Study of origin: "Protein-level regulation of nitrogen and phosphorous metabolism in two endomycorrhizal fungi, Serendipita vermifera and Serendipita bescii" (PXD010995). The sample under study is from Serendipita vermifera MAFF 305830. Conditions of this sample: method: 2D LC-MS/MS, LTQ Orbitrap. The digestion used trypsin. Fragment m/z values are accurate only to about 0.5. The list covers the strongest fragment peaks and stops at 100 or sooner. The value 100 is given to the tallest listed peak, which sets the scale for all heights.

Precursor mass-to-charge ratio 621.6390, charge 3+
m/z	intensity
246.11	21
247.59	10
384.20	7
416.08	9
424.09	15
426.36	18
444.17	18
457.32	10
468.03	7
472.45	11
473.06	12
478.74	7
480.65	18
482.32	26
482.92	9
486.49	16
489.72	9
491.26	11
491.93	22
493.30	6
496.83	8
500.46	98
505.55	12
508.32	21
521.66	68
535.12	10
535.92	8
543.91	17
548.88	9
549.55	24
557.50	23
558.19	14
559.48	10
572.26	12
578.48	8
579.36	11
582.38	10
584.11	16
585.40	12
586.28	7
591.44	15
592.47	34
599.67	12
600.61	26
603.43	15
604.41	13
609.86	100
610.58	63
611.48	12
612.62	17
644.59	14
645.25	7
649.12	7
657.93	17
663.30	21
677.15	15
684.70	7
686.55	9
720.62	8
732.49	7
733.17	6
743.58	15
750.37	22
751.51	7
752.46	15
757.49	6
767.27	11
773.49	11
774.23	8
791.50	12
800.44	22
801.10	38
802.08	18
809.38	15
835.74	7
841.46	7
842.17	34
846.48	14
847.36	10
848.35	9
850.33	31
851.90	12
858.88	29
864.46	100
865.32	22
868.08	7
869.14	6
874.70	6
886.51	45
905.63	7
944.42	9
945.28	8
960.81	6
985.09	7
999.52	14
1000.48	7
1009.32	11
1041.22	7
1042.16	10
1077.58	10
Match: SSGTHGVFLLNSNGMDVK
P(correct): 99%
Competing matches: none in contention
Modifications: none
Calculated mass: 1861.8992 Da
Precursor mass error: -2.2 ppm
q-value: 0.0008
Species: Serendipita vermifera
Fragment annotation:
y_2	246.11
b_10(2+)	500.46
b_11(2+)	557.50
y_6-H2O	645.25
b_13(2+)	657.93
y_6	663.30
b_14(2+)	686.55
y_7-H2O	732.49
y_7	750.37
y_7 M+1	751.51
b_8	773.49
b_16(2+)	809.38
b_17(2+)	858.88
y_8	864.46
y_8 M+1	865.32
b_9	886.51
b_10	999.52
b_10 M+1	1000.48